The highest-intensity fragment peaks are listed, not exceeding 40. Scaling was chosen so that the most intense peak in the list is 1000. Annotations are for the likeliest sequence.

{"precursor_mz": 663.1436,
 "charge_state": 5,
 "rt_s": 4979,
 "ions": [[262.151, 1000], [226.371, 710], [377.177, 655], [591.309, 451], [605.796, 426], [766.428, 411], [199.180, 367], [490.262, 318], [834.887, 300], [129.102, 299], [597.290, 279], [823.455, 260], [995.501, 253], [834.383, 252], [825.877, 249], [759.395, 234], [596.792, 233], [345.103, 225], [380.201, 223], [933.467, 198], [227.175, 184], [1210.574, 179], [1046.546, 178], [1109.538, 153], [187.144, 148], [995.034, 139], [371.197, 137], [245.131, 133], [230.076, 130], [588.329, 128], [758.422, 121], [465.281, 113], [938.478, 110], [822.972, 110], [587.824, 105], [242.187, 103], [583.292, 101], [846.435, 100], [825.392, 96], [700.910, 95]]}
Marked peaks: a2 199.180; b2 227.175; DN internal 230.076; IK internal 242.187; IM internal 245.131; y2 262.151; DND internal 345.103; y7-H2O^2 371.197; y3 377.177; y7^2 380.201; b4 465.281; y4 490.262; y11^2 587.824; y11^2 M+1 588.329; y5 591.309; b11-H2O^2 596.792; b11-NH3^2 597.290; b11^2 605.796; y13^2 700.910; y7 759.395; y14^2 766.428; y15^2 822.972; b7 823.455; b15-NH3^2 825.877; b15^2 834.383; b15^2 M+1 834.887; y8 846.435; y9 933.467; b8 938.478; b9 995.501; y10 1046.546; b10 1109.538; b11 1210.574
Suggested sequence: IITHPNFN[+0.9840]GNTLDNDIMLIKLSSPATLN[+0.9840]SR
Estimated confidence: probable
Modified residues: deamidation on N8 and deamidation on N28 | Formula: C144H235N39O48S | Theoretical neutral mass: 3310.6867 Da | Error: -1.5 ppm | Matched intensity: 84% | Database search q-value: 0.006 | Protein: Trypsin (P00761) | Taxon: Sus scrofa | Observed mass: 3310.682 Da

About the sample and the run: The sample originates from Homo sapiens. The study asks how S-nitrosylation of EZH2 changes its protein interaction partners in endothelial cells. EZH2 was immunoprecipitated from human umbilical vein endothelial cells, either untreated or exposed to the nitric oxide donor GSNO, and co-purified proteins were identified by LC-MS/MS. Cells treated with 100 µM GSNO for 30 min; RIPA lysis; EZH2 immunoprecipitation on protein A magnetic beads; TCEP/iodoacetamide, trypsin digestion, C18 cleanup; nanoLC C18 110 min gradient, Orbitrap Exploris 240 DDA top 20. Experimental condition: strain: HUVEC; material: endothelial cell lysate; extract: EZH2 immunoprecipitate. Digestion enzyme: trypsin. Mass spectrometer Orbitrap Exploris 240, fragmentation HCD.